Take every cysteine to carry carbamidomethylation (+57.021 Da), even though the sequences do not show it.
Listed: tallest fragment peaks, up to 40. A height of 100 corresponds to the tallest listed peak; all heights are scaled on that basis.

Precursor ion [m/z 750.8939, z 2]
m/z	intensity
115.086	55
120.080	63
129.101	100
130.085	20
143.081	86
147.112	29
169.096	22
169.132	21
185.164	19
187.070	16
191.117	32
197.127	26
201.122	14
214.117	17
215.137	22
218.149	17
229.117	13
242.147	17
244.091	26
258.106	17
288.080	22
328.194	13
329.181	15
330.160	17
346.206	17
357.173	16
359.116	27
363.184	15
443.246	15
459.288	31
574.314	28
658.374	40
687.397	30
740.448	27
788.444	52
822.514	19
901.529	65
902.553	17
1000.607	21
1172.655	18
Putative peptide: AAADGDVLTLDLQAK
Match confidence: 99%
Chemical formula: C64H109N17O24 | Monoisotopic mass: 1499.7831 Da | Intensity explained: 75% | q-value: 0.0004 | Source protein: Trigger factor (tig, Q9F314) | Position in protein: 158-172 | Species: Streptomyces coelicolor
Peak annotations:
115.086	55	a2
120.080	63	?
129.101	100	y1-H2O
130.085	20	y1-NH3
143.081	86	b2
147.112	29	y1
169.096	22	?
169.132	21	?
185.164	19	?
187.070	16	int AD
191.117	32	?
197.127	26	int LT-H2O
201.122	14	y2-NH3
214.117	17	b3
215.137	22	int LT
218.149	17	y2
229.117	13	int LD
242.147	17	int LQ
244.091	26	int ADG
258.106	17	int AAD
288.080	22	int DGD
328.194	13	y3-H2O
329.181	15	y3-NH3
330.160	17	?
346.206	17	y3
357.173	16	int DLQ
359.116	27	int ADGD
363.184	15	?
443.246	15	int LTLD
459.288	31	y4
574.314	28	y5
658.374	40	?
687.397	30	y6
740.448	27	?
788.444	52	y7
822.514	19	?
901.529	65	y8
902.553	17	?
1000.607	21	y9
1172.655	18	y11

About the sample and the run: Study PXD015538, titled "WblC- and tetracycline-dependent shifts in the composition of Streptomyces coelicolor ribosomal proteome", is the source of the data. Species of origin: Streptomyces coelicolor A3(2). Sample details: strain: A3(2); material: 70S ribosome fraction; genotype: wblC deletion mutant; treatment: tetracycline; dose: 0.25 µg/ml; time: 2 h. Digestion protease: trypsin. MS instrument: Q Exactive | fragmentation: HCD.